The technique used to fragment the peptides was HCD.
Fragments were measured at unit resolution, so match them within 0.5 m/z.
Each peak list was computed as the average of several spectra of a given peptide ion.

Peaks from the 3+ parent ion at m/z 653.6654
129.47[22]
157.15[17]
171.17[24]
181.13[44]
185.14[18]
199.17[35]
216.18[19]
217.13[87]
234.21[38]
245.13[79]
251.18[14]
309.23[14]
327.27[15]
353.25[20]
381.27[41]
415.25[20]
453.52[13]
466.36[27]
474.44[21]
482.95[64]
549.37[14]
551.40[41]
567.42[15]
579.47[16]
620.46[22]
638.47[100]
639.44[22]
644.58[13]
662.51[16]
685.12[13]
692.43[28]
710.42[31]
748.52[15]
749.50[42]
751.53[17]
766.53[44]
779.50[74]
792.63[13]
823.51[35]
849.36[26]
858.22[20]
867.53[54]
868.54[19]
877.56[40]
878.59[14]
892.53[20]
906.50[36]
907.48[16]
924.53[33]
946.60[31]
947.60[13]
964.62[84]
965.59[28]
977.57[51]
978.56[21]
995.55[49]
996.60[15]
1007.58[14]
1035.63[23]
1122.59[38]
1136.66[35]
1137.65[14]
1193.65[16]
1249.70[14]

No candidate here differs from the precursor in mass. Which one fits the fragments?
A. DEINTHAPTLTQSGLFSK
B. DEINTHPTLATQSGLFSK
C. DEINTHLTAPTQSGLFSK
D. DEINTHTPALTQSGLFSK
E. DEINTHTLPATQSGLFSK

C: DEINTHLTAPTQSGLFSK. The matched b and y ions number 13 for A, 12 for B, 19 for C, 12 for D and 14 for E.

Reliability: confident, 99%
What each peak is:
y2-H2O+: 216.18
a2+: 217.13
y2+: 234.21
b2+: 245.13
y3+: 381.27
y9++: 482.95
y5+: 551.40
y6-H2O+: 620.46
y6+: 638.47
y6+ M+1: 639.44
y13-H2O++: 685.12
b6-H2O+: 692.43
b6+: 710.42
y7-H2O+: 748.52
y7-NH3+: 749.50
y7+: 766.53
y15-H2O++: 792.63
b7+: 823.51
y16++: 858.22
y8+: 867.53
y8+ M+1: 868.54
b8+: 924.53
y9+: 964.62
y9+ M+1: 965.59
b9-H2O+: 977.57
b9-H2O+ M+1: 978.56
b9+: 995.55
b9+ M+1: 996.60
y10+: 1035.63
y11+: 1136.66
y11+ M+1: 1137.65
b11+: 1193.65
y12+: 1249.70